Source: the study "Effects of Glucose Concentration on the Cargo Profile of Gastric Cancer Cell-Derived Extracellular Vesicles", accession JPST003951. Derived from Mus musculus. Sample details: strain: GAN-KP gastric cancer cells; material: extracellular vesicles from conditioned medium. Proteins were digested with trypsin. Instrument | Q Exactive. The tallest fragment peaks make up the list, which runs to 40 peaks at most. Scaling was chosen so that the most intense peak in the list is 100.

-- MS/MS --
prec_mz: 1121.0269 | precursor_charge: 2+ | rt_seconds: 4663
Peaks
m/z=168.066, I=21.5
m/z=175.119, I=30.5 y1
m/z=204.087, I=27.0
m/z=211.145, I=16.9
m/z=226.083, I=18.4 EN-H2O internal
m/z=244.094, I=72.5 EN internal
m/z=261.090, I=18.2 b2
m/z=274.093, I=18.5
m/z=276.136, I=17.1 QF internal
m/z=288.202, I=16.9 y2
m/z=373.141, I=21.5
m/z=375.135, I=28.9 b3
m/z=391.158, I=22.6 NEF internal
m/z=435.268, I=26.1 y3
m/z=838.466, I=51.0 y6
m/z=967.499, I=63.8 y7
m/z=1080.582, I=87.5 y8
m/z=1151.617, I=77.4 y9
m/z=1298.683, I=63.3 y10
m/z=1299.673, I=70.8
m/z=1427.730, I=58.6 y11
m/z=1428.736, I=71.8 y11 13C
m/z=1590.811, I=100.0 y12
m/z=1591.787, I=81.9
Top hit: MENEFYEFALEQFQFIR
How sure: 0.99
Modified residues: none; Intensity explained: 76%; Bond coverage: 12 of 16; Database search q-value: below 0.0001; Source protein: Heparan sulfate 2-O-sulfotransferase 1 (Hs2st1, Q8R3H7); Position in protein: 312-328; Species: Mus musculus; Neutral mass: 2240.039 Da; Residues whose order the peaks leave open: M1-E2, E4-F5, Q12-Q14